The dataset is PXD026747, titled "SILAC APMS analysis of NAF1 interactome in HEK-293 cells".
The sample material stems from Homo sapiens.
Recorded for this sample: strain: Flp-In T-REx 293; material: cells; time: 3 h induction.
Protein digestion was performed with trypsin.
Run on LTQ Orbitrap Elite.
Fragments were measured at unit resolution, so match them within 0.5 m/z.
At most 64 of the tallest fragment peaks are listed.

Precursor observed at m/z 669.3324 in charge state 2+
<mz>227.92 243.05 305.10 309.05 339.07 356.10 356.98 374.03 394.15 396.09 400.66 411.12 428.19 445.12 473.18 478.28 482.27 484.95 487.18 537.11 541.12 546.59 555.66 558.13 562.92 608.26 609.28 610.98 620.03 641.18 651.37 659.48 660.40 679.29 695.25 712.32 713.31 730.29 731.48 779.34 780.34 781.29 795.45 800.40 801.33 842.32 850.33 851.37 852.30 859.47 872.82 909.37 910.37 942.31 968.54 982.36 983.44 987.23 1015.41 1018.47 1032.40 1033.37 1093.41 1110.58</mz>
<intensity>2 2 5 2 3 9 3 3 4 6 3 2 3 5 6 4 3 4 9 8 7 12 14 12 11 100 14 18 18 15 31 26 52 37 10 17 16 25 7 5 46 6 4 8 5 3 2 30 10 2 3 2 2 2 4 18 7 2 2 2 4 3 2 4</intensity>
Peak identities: y2 +QR[Label:13C(6)] 309.05 | y3 +S 396.09 | y5 +PD 608.26 | y6 +A 679.29 | y7 +T 780.34 | y8 +A 851.37 | y9 +M 982.36 | y10 +Q 1110.58 | y10++ 555.66 | b3 +INQ 356.10 | b4 +M 487.18 | b5 +A 558.13 | b7 +TA 730.29 | b9 +PD 942.31 | y10-NH3 1093.41 | b3-NH3 339.07 | b5-NH3 541.12 | b6-H2O 641.18 | b7-H2O 712.32 | parent-H2O++ 660.40 | b3 M+1 356.98 | y5 M+1 609.28 | b7 M+1 731.48 | y7 M+1 781.29 | y8 M+1 852.30 | y9 M+1 983.44
Proposed peptides: {"INQMATAPDSQR[Label:13C(6)]": "99%"}
Molecular formula: C47[13C]6H90N18O20S
Calculated mass: 1336.6501 Da
Intensity explained: 65%
Bonds covered: 8 of 11
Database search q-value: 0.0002
Protein's organism: Homo sapiens
Observed mass: 1336.650 Da